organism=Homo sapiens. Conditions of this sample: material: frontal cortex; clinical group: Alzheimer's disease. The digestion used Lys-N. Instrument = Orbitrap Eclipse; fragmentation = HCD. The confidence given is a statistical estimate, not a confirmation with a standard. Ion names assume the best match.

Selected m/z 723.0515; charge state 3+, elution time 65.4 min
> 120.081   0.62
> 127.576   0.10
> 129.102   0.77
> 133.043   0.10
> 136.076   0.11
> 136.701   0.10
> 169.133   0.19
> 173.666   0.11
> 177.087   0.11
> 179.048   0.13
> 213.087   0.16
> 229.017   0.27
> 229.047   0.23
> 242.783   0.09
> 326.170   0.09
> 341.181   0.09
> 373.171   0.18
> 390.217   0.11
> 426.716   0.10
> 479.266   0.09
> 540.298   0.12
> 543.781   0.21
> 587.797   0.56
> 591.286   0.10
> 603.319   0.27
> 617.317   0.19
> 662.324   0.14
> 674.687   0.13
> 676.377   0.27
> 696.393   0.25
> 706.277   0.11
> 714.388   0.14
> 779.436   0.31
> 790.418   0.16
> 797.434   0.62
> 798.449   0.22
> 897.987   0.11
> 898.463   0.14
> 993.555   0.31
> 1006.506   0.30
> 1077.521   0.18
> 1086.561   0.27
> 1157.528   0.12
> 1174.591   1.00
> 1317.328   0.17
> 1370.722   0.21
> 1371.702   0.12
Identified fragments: 676.377 (y5+); 790.418 (y6+ +N); 1006.506 (y8+ +SE); 1077.521 (y9+ +A); 1174.591 (y10+ +P); 587.797 (y10++); 1370.722 (y12+ +PV); 897.987 (y16++); 373.171 (b3+ +KED); 696.393 (b6+ +PLL); 797.434 (b7+ +T); 993.555 (b9+ +PV); 129.102 (y1-H2O+); 779.436 (b7-H2O+); 390.217 (b7-H2O++); 213.087 (int. DP); 326.170 (int. DPL); 120.081 (Imm-F)
Possible peptides:
* KEDPLLTPVPASENPFREK	good
Modified residues: none | Elemental formula: C97H155N25O31 | Calculated monoisotopic mass: 2166.1321 Da | Precursor error: +0.3 ppm | Share of listed intensity explained: 59% | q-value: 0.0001 | Protein: Guanine nucleotide-binding protein G(I)/G(S)/G(O) subunit gamma-2 (GNG2, P59768) | Taxon: Homo sapiens | Order taken from the database: K1-D3, P4-L6, P8-V9, S12-E13, P15-K19